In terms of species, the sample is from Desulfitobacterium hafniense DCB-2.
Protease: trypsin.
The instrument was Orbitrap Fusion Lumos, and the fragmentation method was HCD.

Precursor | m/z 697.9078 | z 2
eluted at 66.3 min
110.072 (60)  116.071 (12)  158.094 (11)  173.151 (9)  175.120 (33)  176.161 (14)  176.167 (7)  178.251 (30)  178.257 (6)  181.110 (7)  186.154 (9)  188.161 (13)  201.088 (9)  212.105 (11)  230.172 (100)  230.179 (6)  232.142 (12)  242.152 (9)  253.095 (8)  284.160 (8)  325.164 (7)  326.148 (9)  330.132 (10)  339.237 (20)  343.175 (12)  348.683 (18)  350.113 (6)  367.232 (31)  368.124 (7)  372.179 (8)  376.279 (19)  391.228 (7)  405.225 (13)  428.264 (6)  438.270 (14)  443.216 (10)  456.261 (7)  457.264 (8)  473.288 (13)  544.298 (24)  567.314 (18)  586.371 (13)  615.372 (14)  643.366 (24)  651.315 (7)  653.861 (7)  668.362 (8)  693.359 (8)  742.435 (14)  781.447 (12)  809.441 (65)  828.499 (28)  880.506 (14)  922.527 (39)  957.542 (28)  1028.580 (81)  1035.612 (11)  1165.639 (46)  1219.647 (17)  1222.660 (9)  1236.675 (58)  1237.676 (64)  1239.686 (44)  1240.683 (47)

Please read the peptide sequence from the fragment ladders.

Precursor at m/z 697.9078 and 2+, hence neutral mass 1393.801 Da.

From the C-terminus, the y series, with water plus one proton (19.018) as its origin:
y1 175.120: +156.102 = R
y2 232.142: +57.022 = G
y4 473.288: +241.146 = a gap consistent with L/I + Q
y5 586.371: +113.083 = L/I
y7 828.499: +242.128 = a gap consistent with E + L/I
y8 957.542: +129.043 = E
y9 1028.580: +71.038 = A
Interval from the last y ion to the full peptide (MH+): 366.23 = H with the terminal +229.16

b series | from N-terminus | start H+ (1.007):
b1 367.232: +366.225 = H with the terminal +229.16
b2 438.270: +71.038 = A
b3 567.314: +129.044 = E
b5 809.441: +242.127 = a gap consistent with E + L/I
b6 922.527: +113.086 = L/I
b7 1035.612: +113.085 = L/I
Difference between MH+ less water and the last b ion: 341.19 = an unassigned stretch

The complement of y 232.142 lies 128.06 from b 1035.612: Q

Putting the steps together: (+229.16)-HAE<242.127>LLQGR. This is not a full sequence. Read L as L or I.

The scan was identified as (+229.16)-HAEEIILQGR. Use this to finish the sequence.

Gap 242.127 -> EI (242.127)
The whole peptide comes to 1393.788 Da, against 1393.801 measured.

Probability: 0.99
Assigned peaks:
230.172	intact tag
1028.580	y9+
809.441	b5+
110.072	imm(H)
922.527	b6+
175.120	y1+
367.232	b1+
957.542	y8+
828.499	y7+
339.237	a1+
567.314	b3+
438.270	b2+
405.225	b5++
586.371	y5+
473.288	y4+
781.447	a5+
343.175	y3-NH3+
232.142	y2+
158.094	y1-NH3+
1035.612	b7+
443.216	int AEEI
330.132	int AEE
372.179	int EEI
456.261	y4-NH3+